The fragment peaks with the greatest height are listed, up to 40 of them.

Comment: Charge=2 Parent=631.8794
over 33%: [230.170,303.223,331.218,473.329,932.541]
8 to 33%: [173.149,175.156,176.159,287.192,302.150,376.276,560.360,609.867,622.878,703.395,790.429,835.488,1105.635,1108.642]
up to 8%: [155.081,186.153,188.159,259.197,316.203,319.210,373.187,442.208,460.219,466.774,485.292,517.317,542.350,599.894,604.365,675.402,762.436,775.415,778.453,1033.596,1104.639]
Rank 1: [TMT6plex]-TPGFASPK[TMT6plex]
Certainty: 99%
Chemical formula: C53[13C]8H97N11[15N]2O15; Monoisotopic mass: 1261.7436 Da; Precursor mass error: +0.5 ppm; Backbone bonds with an ion: 7 of 7; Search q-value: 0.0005; From protein: Nuclear pore complex protein Nup153 (Nup153, E9Q3G8); Location: 610-617; Species: Mus musculus
Peak annotations: {"376.276": "y(1)", "473.329": "y(2)", "560.360": "y(3)", "316.203": "y(4)^2+", "835.488": "y(6)", "932.541": "y(7)", "466.774": "y(7)^2+", "331.218": "b(1)", "485.292": "b(3)", "703.395": "b(5)", "790.429": "b(6)", "542.350": "y(3)-H2O", "303.223": "a(1)", "675.402": "a(5)", "762.436": "a(6)", "622.878": "prec-H2O^2+", "155.081": "internal-PG", "302.150": "internal-PGF", "373.187": "internal-PGFA", "460.219": "internal-PGFAS", "230.170": "whole tag"}

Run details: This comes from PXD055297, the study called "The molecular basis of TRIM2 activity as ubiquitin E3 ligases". The study covers Homo sapiens and Mus musculus. Sample details: method: TMT isobaric labelling, high pH reversed-phase fractionation, nanoLC-MS/MS DDA; fraction: fraction 3. The digesting enzyme was trypsin. Fragmentation = HCD.